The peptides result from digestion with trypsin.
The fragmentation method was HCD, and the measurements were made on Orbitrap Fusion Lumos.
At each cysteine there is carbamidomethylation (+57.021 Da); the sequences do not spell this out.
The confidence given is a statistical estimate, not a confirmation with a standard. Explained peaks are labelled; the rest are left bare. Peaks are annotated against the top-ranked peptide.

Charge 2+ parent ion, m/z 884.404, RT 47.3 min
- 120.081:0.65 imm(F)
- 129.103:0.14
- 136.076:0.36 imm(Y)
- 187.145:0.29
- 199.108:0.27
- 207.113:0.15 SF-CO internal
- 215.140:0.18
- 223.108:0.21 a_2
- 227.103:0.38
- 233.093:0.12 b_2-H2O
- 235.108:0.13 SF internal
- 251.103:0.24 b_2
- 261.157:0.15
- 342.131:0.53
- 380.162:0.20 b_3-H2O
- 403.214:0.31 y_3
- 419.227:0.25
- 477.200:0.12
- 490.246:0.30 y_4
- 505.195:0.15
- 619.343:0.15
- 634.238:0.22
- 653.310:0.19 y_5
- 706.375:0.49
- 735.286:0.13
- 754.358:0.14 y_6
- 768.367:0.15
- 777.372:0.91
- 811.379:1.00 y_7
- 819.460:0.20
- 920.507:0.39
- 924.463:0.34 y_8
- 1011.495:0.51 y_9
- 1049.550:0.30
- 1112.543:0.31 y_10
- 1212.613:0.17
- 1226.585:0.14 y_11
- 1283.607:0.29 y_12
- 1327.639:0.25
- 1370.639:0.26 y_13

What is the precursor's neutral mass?
By the relation M = (m/z − 1.00728) × 2, M is 1766.793 Da.

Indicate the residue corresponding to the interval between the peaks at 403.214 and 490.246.
Here the gap is 87.032, a match for serine (S) with its residue mass of 87.032.

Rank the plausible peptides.
YSFSGNTSIGTYSPMR (confidence 99%)
Likely co-fragmented peptide: ITPEDYETISSLSANK (2+), giving b_2 215.140, y_2 261.157, y_4 419.227, y_6 619.343, y_7 706.375, y_8 819.460, y_9 920.507, y_10 1049.550, y_11 1212.613, y_12 1327.639